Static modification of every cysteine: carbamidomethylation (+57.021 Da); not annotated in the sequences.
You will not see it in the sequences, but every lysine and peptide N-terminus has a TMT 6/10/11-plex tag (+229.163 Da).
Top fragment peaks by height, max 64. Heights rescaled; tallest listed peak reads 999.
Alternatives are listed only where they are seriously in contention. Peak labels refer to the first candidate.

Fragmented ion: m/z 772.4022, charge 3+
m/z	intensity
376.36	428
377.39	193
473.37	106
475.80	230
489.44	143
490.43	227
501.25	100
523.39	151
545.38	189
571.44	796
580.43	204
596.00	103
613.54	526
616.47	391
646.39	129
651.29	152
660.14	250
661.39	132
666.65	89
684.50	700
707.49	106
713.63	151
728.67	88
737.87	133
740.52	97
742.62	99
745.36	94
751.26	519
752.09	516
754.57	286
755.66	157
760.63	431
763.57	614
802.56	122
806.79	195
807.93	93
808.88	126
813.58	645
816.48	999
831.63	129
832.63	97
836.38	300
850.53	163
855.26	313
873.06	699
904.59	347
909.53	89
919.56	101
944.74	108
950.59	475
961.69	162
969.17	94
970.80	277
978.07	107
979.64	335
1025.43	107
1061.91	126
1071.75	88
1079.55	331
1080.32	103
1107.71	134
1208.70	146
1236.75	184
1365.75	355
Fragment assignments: y12+++ 489.44, b3 545.38, y5 571.44, y10-H2O++ 596.00, b4 616.47, y6 684.50, b5 763.57, y7 813.58, b12++ 816.48, b6 or y14++ 850.53, b13++ 873.06, y8 950.59, y17++ 978.07, b7 979.64, y9 1079.55, b8 1107.71, y10 1208.70, b9 1236.75, b10 1365.75
Leading candidate: MALAFSEQEEHELPVLSR (prob. 0.99)
Chemical formula: C99[13C]4H164N25[15N]O32S | Monoisotopic mass: 2314.1830 Da | Intensity explained: 47% | Backbone bonds with an ion: 12 of 17 | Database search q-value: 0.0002 | Order not fixed by the main ion series: A2-L3, P14-R18

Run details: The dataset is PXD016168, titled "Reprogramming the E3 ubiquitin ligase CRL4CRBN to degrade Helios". Source species: Homo sapiens. Digest: trypsin. Instrument used: Orbitrap Fusion Lumos. Fragmentation used: CID. Low-resolution MS/MS; allow 0.5 m/z on fragment masses.